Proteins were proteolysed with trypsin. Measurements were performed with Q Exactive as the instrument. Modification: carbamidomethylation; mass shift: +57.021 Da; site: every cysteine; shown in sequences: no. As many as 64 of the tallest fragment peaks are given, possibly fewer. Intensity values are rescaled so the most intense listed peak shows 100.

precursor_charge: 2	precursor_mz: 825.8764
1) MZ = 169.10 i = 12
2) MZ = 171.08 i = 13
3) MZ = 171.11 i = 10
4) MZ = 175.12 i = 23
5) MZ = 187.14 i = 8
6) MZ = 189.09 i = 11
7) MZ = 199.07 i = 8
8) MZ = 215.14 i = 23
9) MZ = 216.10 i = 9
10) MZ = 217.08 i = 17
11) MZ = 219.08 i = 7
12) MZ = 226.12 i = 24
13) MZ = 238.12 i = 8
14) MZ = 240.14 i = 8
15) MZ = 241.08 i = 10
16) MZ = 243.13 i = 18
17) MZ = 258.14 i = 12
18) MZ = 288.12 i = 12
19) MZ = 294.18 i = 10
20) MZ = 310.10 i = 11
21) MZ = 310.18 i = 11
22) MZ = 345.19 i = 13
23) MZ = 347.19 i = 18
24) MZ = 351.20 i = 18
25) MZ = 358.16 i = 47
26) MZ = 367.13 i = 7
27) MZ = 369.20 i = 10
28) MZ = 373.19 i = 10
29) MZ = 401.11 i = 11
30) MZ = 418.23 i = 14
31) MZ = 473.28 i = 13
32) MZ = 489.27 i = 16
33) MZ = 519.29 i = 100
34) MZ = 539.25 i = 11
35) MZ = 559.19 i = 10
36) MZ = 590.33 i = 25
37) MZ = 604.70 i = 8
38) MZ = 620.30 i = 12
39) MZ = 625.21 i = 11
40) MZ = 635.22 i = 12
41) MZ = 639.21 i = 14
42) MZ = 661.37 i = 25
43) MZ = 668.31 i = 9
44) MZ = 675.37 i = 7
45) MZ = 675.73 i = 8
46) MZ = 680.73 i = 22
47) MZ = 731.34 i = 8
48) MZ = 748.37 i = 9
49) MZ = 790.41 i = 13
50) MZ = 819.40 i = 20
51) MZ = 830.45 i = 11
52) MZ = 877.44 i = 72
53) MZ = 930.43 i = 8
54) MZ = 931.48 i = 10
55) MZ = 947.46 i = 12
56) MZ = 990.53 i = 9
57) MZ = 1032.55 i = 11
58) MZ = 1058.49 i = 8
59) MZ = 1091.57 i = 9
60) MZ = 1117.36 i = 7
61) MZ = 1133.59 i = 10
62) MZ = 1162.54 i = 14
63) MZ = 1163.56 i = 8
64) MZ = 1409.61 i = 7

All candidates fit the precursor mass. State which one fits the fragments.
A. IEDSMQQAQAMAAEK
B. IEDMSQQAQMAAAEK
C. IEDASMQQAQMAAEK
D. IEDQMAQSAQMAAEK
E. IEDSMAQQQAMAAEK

B, namely IEDMSQQAQMAAAEK. Tally of matched b and y ions: 8 for A, 10 for B, 5 for C, 5 for D and 6 for E.

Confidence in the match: 99%
Assignments: y3+ (347.19), y4+ (418.23), y5+ (489.27), y6+ (620.30), y7+ (748.37), y8+ (819.40), y9+ (947.46), y11+ (1162.54), b2+ (243.13), b3+ (358.16), y2-H2O+ (258.14), y7-NH3+ (731.34), y9-NH3+ (930.43), y10-NH3+ (1058.49), a2+ (215.14)